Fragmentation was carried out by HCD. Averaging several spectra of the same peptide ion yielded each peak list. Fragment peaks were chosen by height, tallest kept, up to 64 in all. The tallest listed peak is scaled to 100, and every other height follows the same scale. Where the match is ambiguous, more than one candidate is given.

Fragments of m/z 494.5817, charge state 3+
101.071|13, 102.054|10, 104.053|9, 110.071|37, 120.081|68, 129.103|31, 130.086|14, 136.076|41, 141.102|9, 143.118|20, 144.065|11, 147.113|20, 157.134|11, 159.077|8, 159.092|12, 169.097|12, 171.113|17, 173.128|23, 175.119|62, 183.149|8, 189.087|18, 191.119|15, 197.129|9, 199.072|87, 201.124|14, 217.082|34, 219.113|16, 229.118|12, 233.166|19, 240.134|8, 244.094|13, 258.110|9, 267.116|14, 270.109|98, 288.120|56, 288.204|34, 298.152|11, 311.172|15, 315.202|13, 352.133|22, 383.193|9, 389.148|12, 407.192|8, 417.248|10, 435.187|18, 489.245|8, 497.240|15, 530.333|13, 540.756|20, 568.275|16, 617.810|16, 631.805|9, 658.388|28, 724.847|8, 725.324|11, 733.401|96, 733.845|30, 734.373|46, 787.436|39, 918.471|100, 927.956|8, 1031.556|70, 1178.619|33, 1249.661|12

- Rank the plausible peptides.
  DTAFLM[+15.9949]EQLELR
Est. probability: 0.99

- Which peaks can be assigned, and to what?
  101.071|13 immonium Q, 102.054|10 immonium E, 104.053|9 immonium M, 110.071|37 ?, 120.081|68 immonium F, 129.103|31 ?, 130.086|14 ?, 136.076|41 ?, 141.102|9 ?, 143.118|20 ?, 144.065|11 ?, 147.113|20 ?, 157.134|11 ?, 159.077|8 ?, 159.092|12 ?, 169.097|12 ?, 171.113|17 ?, 173.128|23 ?, 175.119|62 y1, 183.149|8 ?, 189.087|18 a2, 191.119|15 ?, 197.129|9 ?, 199.072|87 b2-H2O, 201.124|14 ?, 217.082|34 b2, 219.113|16 ?, 229.118|12 ?, 233.166|19 ?, 240.134|8 ?, 244.094|13 ?, 258.110|9 ?, 267.116|14 ?, 270.109|98 b3-H2O, 288.120|56 b3, 288.204|34 y2, 298.152|11 ?, 311.172|15 ?, 315.202|13 ?, 352.133|22 ?, 383.193|9 ?, 389.148|12 ?, 407.192|8 a4, 417.248|10 y3, 435.187|18 b4, 489.245|8 ?, 497.240|15 ?, 530.333|13 y4, 540.756|20 ?, 568.275|16 ?, 617.810|16 ?, 631.805|9 ?, 658.388|28 y5, 724.847|8 ?, 725.324|11 ?, 733.401|96 ?, 733.845|30 ?, 734.373|46 ?, 787.436|39 y6, 918.471|100 ?, 927.956|8 ?, 1031.556|70 ?, 1178.619|33 ?, 1249.661|12 ?

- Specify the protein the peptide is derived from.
  Co-chaperone protein HscB (hscB, P0A6L9), residues 88 to 99.

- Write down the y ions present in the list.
  y1, y2, y3, y4, y5 and y6.

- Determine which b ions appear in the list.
  b2, b3 and b4.